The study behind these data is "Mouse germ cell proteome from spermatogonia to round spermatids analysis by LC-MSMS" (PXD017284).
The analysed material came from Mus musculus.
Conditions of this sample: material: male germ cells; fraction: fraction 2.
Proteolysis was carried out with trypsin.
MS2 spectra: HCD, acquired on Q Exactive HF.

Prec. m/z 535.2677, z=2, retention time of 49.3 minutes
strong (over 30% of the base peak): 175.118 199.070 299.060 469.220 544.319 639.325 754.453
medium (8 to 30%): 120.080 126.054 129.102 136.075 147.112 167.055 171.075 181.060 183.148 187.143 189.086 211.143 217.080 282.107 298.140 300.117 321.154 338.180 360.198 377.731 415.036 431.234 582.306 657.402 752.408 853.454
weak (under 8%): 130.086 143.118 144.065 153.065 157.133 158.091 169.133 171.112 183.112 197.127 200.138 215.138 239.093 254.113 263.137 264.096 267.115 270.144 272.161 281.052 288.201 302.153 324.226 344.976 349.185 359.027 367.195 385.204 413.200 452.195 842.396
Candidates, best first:
* ESTLGIMYR (confidence 99%)
Mods: none
Mass error: -6.1 ppm
Bond coverage: 7 of 8
Protein: Integrator complex subunit 8 (Ints8, Q80V86)
Measured neutral mass: 1068.521 Da
Identified fragments: 136.075 is Y immonium, 143.118 is internal LG-CO, 158.091 is y1-NH3, 171.112 is internal LG, 175.118 is y1, 187.143 is internal TL-CO, 189.086 is a2, 197.127 is internal TL-H2O, 199.070 is b2-H2O, 215.138 is internal TL, 217.080 is b2, 272.161 is internal TLG, 300.117 is b3-H2O, 302.153 is internal GIM, 321.154 is y2-NH3, 338.180 is y2, 413.200 is b4-H2O, 452.195 is y3-NH3, 469.220 is y3, 582.306 is y4, 639.325 is y5, 752.408 is y6, 853.454 is y7